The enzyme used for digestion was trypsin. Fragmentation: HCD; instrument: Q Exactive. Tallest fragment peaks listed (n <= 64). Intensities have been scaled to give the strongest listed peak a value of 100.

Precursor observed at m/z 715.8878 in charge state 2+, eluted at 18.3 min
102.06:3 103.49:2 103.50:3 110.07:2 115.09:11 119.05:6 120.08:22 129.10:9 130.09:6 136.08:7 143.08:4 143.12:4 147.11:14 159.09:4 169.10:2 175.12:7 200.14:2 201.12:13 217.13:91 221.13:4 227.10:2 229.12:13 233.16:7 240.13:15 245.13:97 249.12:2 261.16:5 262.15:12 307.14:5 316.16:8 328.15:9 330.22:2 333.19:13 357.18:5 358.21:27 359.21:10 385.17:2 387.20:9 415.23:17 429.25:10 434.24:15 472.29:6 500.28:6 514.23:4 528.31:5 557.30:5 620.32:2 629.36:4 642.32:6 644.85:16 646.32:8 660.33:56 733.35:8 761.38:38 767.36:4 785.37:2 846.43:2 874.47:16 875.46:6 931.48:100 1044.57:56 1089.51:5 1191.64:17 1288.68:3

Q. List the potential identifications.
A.
- AAPFLGITPETWK (high, 99%)

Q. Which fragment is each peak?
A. 147.11 [y(1)], 333.19 [y(2)], 434.24 [y(3)], 660.33 [y(5)], 761.38 [y(6)], 874.47 [y(7)], 931.48 [y(8)], 1044.57 [y(9)], 1191.64 [y(10)], 1288.68 [y(11)], 644.85 [y(11)^2+], 143.08 [b(2)], 240.13 [b(3)], 387.20 [b(4)], 500.28 [b(5)], 557.30 [b(6)], 129.10 [y(1)-H2O], 130.09 [y(1)-NH3], 316.16 [y(2)-NH3], 642.32 [y(5)-H2O], 115.09 [a(2)], 359.21 [a(4)], 472.29 [a(5)], 169.10 [int AP], 217.13 [int PF-CO], 227.10 [int PE], 233.16 [int FL-CO], 245.13 [int PF], 261.16 [int FL], 328.15 [int TPE], 358.21 [int PFL], 415.23 [int PFLG], 429.25 [int APFL], 514.23 [int PETW], 528.31 [int PFLGI], 102.06 [E immonium], 120.08 [F immonium], 159.09 [W immonium]

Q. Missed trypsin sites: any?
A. No.